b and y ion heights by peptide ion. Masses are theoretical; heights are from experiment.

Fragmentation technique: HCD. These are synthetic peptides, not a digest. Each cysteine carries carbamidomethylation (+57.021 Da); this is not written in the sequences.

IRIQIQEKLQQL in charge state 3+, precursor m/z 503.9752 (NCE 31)
132.102 210 y1
256.171 200 b4 2+
260.160 80 y2
270.192 130 b2
312.713 50 b5 2+
376.742 50 b6 2+
383.277 80 b3
511.335 999 b4
561.853 130 b9 2+
624.419 400 b5
625.883 250 b10 2+
689.912 70 b11 2+
752.478 130 b6
758.441 90 y6
881.520 170 b7
886.499 50 y7

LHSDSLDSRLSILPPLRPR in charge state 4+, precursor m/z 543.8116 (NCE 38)
175.119 140 y1
251.150 460 b2
272.172 50 y2
319.708 30 y5 2+
338.182 40 b3
368.235 410 y6 2+
424.777 50 y7 2+
468.965 999 y12 3+
481.319 20 y8 2+
524.835 50 y9 2+
574.012 230 y15 3+
581.377 70 y10 2+
606.304 70 b11 2+
612.355 140 y16 3+
638.410 180 y5
641.365 509 y17 3+
662.846 30 b12 2+
702.944 40 y12 2+
735.462 350 y6
760.457 20 y13 2+
768.352 40 b7

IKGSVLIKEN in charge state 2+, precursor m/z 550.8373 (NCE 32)
133.061 170 y1
242.186 400 b2
262.103 110 y2
299.208 50 b3
390.198 619 y3
484.811 70 b9 2+
485.308 190 b5
494.295 889 y9 2+
503.282 300 y4
598.392 270 b6
616.366 220 y5
711.476 150 b7
715.435 110 y6
802.467 70 y7
859.488 999 y8
987.583 90 y9

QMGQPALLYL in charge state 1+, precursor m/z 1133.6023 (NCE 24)
445.186 110 b4
613.276 190 b6
689.423 999 y6
726.360 460 b7
839.444 939 b8
874.503 120 y8
1002.508 709 b9

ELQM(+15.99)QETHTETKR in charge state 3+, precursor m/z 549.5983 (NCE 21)
175.119 44 y1
243.134 200 b2
317.680 22 y5 2+
371.193 44 b3
386.209 44 y6 2+
404.262 22 y3
436.733 222 y7 2+
501.254 266 y8 2+
565.283 577 y9 2+
634.352 44 y5
638.801 999 y10 2+
702.830 888 y11 2+

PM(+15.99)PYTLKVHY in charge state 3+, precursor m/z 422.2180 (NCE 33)
182.081 729 y1
245.095 999 b2
319.140 859 y2
330.197 50 y5 2+
418.208 300 y3
505.212 260 b4
510.779 250 y8 2+
546.303 340 y4
606.259 70 b5
659.388 160 y5
760.435 290 y6
923.499 130 y7